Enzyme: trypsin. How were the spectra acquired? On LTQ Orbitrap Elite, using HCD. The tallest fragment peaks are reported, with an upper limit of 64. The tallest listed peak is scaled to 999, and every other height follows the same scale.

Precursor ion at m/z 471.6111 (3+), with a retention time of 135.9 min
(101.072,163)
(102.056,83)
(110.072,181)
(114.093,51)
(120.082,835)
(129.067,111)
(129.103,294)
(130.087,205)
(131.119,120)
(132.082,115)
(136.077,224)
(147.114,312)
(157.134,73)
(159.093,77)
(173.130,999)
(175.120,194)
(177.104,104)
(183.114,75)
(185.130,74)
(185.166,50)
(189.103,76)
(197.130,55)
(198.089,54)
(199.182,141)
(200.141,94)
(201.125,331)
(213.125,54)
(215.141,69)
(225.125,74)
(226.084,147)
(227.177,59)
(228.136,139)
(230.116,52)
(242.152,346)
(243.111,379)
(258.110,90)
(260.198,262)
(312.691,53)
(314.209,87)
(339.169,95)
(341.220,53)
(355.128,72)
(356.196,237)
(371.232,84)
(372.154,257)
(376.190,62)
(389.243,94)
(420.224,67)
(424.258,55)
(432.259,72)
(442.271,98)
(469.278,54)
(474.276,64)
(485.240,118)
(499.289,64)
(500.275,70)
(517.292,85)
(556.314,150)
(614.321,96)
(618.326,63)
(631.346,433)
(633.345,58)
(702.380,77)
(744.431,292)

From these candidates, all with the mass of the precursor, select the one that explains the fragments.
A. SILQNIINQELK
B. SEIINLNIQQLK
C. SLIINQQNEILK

Answer: A
Matched b and y ions: 9 for A, 2 for B and 5 for C.

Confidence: 99%
What each peak is:
- 101.07: Q immonium
- 102.06: E immonium
- 129.10: y1-H2O
- 130.09: y1-NH3
- 147.11: y1
- 173.13: a2
- 183.11: b2-H2O
- 201.13: b2
- 260.20: y2
- 314.21: b3
- 341.22: int NII
- 356.20: int LQN
- 371.23: y3-H2O
- 372.15: int NQE
- 389.24: y3
- 424.26: b4-H2O
- 442.27: b4
- 469.28: int ILQN
- 485.24: int INQE
- 499.29: y4-H2O
- 500.28: y4-NH3
- 556.31: b5
- 614.32: y5-NH3
- 631.35: y5
- 744.43: y6